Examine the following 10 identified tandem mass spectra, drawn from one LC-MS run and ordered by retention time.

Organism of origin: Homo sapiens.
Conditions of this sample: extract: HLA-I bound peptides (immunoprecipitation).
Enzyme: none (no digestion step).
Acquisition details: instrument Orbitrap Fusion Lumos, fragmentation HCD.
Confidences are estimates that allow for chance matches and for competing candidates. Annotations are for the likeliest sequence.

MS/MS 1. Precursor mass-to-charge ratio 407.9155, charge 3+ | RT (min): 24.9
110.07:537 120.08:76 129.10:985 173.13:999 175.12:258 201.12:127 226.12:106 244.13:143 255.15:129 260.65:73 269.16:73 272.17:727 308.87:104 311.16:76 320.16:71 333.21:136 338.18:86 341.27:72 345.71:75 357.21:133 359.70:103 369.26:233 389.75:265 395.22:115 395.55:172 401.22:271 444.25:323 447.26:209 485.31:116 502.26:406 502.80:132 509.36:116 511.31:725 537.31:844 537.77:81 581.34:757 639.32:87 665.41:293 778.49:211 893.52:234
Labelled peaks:
175.12 y1
338.18 y2
537.31 y4
269.16 y4++
665.41 y5
333.21 y5++
778.49 y6
389.75 y6++
893.52 y7
447.26 y7++
511.31 y8++
201.12 b2
444.25 b4
260.65 y4-NH3++
502.80 y8-NH3++
173.13 a2
244.13 internal-KD
357.21 internal-IKD
485.31 internal-KDIK
Candidate peptides:
1) SIKDIKKAYR: 99%
Error: +0.5 ppm
Order not fixed by the main ion series: S1-I2, K7-A8

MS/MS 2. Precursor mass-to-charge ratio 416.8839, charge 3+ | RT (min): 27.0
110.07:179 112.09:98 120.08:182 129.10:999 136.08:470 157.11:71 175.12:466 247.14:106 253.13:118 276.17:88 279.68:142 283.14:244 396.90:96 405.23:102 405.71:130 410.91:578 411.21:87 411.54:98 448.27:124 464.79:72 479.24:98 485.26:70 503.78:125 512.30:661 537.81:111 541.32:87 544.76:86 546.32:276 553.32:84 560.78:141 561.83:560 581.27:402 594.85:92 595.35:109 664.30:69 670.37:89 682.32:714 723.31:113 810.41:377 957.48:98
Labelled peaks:
175.12 y1
581.27 y4
682.32 y5
810.41 y6
405.71 y6++
957.48 y7
479.24 y7++
560.78 y8++
157.11 y1-H2O
664.30 y5-H2O
411.21 parent-NH3+++
112.09 imm(R-NH3)
120.08 imm(F)
136.08 imm(Y)
411.54 parent-NH3+++ isotope
Candidate peptides:
1) KYFKTYNER: 99%
Error: -0.0 ppm
Order not fixed by the main ion series: Y6-E8

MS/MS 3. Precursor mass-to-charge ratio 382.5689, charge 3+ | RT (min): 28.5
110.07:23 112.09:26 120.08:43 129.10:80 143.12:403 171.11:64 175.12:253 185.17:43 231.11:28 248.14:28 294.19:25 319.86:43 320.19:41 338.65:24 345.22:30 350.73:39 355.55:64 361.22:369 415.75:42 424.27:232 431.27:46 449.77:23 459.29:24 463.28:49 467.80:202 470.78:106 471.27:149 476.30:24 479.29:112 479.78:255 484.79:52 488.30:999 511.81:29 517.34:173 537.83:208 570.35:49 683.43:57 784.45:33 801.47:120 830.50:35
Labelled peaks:
175.12 y1
431.27 y3
294.19 y4++
350.73 y5++
424.27 y6++
488.30 y7++
537.83 y8++
171.11 b2
570.35 y4-NH3
683.43 y5-NH3
830.50 y6-NH3
415.75 y6-NH3++
479.78 y7-NH3++
143.12 a2
112.09 imm(R-NH3)
120.08 imm(F)
Candidate peptides:
1) AVQFIRQKR: 99%
Error: +1.7 ppm
Order not fixed by the main ion series: Q7-K8

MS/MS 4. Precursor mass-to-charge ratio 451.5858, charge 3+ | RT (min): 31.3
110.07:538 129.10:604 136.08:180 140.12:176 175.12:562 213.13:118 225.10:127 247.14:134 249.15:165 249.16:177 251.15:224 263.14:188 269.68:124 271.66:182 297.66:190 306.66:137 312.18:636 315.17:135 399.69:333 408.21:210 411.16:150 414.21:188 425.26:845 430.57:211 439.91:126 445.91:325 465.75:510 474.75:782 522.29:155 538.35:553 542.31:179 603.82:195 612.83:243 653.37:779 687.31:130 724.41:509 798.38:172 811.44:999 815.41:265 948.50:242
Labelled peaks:
175.12 y1
312.18 y2
425.26 y3
213.13 y3++
538.35 y4
269.68 y4++
653.37 y5
724.41 y6
811.44 y7
948.50 y8
474.75 y8++
612.83 y10++
542.31 b4
271.66 b4++
315.17 b5++
815.41 b7
408.21 b7++
465.75 y8-H2O++
522.29 y9-H2O++
603.82 y10-H2O++
263.14 b4-NH3++
306.66 b5-NH3++
798.38 b7-NH3
399.69 b7-NH3++
445.91 parent-NH3+++
225.10 internal-HS
251.15 internal-IH
411.16 internal-HSAD
414.21 internal-YIH
110.07 imm(H)
136.08 imm(Y)
Candidate peptides:
1) KYIHSADIIHR: 99%
Error: -0.4 ppm
Order not fixed by the main ion series: Y2-I3

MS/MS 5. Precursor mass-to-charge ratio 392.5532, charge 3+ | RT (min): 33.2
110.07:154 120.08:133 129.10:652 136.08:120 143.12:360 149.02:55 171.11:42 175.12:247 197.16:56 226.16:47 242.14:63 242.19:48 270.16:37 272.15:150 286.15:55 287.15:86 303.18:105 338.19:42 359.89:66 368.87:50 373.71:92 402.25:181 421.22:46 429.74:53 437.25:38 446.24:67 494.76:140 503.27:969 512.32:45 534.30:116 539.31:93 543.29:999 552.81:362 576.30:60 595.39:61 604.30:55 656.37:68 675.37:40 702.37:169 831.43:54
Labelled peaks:
175.12 y1
303.18 y2
402.25 y3
539.31 y4
270.16 y4++
702.37 y5
429.74 y6++
503.27 y7++
552.81 y8++
368.87 y8+++
171.11 b2
286.15 y2-NH3
421.22 y6-NH3++
494.76 y7-NH3++
143.12 a2
604.30 internal-FRYH
110.07 imm(H)
120.08 imm(F)
136.08 imm(Y)
Candidate peptides:
1) AVFRYHVQR: 99%
Error: +1.5 ppm
Order not fixed by the main ion series: none

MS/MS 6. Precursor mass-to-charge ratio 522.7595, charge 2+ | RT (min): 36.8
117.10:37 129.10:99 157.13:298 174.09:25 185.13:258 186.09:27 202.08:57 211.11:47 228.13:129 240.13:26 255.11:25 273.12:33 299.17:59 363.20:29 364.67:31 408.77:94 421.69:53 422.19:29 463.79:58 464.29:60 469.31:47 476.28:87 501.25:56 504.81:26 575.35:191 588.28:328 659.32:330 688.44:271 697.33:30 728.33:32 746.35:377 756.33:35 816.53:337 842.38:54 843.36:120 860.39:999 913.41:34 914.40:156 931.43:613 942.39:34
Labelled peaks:
501.25 y3
588.28 y4
659.32 y5
746.35 y6
860.39 y7
931.43 y8
185.13 b2
299.17 b3
728.33 y6-H2O
364.67 y6-H2O++
842.38 y7-H2O
843.36 y7-NH3
421.69 y7-H2O++
422.19 y7-NH3++
913.41 y8-H2O
914.40 y8-NH3
157.13 a2
174.09 internal-NS-CO
186.09 internal-AN
202.08 internal-NS
255.11 internal-ANS-H2O
273.12 internal-ANS
Candidate peptides:
1) IANSASYRY: 99%
Error: +0.8 ppm
Order not fixed by the main ion series: Y7-Y9
Another precursor seems to contribute: VQKLVLTSR, charge 2, m/z 522.33; its peaks: b2 228.13, y3 363.20, b4 469.31, y4 476.28, y5 575.35, y6 688.44, y7 816.53

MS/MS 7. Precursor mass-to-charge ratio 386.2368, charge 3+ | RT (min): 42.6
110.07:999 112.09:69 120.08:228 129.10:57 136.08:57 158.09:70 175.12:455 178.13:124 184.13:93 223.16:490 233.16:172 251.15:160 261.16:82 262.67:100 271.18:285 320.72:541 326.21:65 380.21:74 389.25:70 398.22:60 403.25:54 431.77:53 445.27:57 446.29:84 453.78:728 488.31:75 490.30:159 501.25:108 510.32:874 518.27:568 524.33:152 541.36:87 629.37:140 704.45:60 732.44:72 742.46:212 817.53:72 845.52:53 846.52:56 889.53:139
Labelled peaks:
175.12 y1
389.25 y3
490.30 y4
453.78 y7++
510.32 y8++
251.15 b2
398.22 b3
158.09 y1-NH3
629.37 y5-NH3
742.46 y6-NH3
889.53 y7-NH3
445.27 y7-NH3++
380.21 b3-H2O
223.16 a2
233.16 internal-IF-CO
261.16 internal-IF
110.07 imm(H)
112.09 imm(R-NH3)
120.08 imm(F)
Candidate peptides:
1) HIFLRTTLR: 99%
Error: +0.8 ppm
Order not fixed by the main ion series: L4-R5, T7-L8

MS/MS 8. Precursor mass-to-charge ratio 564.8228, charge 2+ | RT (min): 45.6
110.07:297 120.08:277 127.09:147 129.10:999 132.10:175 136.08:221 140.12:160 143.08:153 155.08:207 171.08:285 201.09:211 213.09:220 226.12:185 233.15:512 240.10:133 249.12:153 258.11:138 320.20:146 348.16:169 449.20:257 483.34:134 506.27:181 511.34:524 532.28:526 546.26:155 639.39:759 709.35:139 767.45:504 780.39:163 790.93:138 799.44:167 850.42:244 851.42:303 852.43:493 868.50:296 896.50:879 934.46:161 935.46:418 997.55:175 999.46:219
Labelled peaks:
132.10 y1
233.15 y2
511.34 b5
639.39 b6
320.20 b6++
767.45 b7
896.50 b8
997.55 b9
483.34 a5
868.50 a8
Candidate peptides:
1) RAILGQQETL: 85%
Error: +1.0 ppm
Order not fixed by the main ion series: R1-G5

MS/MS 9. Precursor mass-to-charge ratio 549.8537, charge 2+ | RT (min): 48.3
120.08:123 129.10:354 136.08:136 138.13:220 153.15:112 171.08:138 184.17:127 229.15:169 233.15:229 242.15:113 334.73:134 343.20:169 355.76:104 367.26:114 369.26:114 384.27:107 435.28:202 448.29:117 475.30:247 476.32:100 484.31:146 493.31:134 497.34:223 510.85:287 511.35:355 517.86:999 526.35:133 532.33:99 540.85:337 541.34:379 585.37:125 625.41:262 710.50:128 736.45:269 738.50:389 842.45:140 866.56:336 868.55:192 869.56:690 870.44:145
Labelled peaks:
233.15 y2
526.35 b4
625.41 b5
738.50 b6
866.56 b7
484.31 b8++
343.20 y3-H2O
475.30 b8-H2O++
710.50 a6
540.85 parent-H2O++
541.34 parent-NH3++
Candidate peptides:
1) QRLKVIQTL: 99%
Error: +0.7 ppm
Order not fixed by the main ion series: Q1-K4

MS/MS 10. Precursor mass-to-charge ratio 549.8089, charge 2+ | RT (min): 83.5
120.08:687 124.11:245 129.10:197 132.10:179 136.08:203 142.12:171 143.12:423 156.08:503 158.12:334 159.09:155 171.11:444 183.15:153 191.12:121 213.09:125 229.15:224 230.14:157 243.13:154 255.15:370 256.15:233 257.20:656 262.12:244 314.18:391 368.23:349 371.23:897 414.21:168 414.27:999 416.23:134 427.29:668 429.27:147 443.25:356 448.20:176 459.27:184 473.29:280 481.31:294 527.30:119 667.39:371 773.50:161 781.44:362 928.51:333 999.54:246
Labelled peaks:
156.08 y1
255.15 y2
368.23 y3
481.31 y4
667.39 y5
781.44 y6
928.51 y7
999.54 y8
171.11 b2
414.21 b4-H2O
143.12 a2
448.20 internal-FNW
527.30 internal-NWII
120.08 imm(F)
159.09 imm(W)
Candidate peptides:
1) VAFNWIIVH: 99%
Error: +1.0 ppm
Order not fixed by the main ion series: none